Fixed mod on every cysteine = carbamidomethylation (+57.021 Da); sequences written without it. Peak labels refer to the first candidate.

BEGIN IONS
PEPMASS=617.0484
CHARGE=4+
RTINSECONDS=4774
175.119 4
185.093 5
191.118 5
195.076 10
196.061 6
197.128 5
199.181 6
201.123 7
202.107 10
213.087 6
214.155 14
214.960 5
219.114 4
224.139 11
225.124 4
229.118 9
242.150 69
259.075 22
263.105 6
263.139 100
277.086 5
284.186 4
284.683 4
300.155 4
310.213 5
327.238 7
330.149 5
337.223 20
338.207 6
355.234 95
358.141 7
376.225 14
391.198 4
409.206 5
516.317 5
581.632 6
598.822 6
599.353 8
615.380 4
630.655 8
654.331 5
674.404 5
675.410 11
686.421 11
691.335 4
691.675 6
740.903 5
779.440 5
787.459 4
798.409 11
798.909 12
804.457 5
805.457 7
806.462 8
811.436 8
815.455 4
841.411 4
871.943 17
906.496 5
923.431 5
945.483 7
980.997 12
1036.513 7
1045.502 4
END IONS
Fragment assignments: b2-CH4SO = 213.09; b2-H2O = 259.08; b2 = 277.09; y5-H2O++ = 300.16; b3-H2O = 358.14; y15+++ = 581.63; y16+++ = 630.66; y17+++ = 654.33; y13++ = 740.90; y14++ = 798.41; y14++ M+1 = 798.91; y7 = 841.41; y15++ = 871.94; y16++ = 945.48; y17++ = 981.00; y18-H2O++ = 1036.51; y18++ = 1045.50
Proposed peptide: EM(+15.99)VEAFFDEIRGALSHNEQVK (90%)
Elemental formula: C107H165N29O36S
Calculated mass: 2464.1693 Da
Precursor mass error: -1.9 ppm
Cleavages seen: 8 of 20
Order not shown by the fragments: E1-M2, E9-L14, S15-K21

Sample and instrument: Proteolysis: trypsin. MS2 spectra: HCD, acquired on Q Exactive HF-X.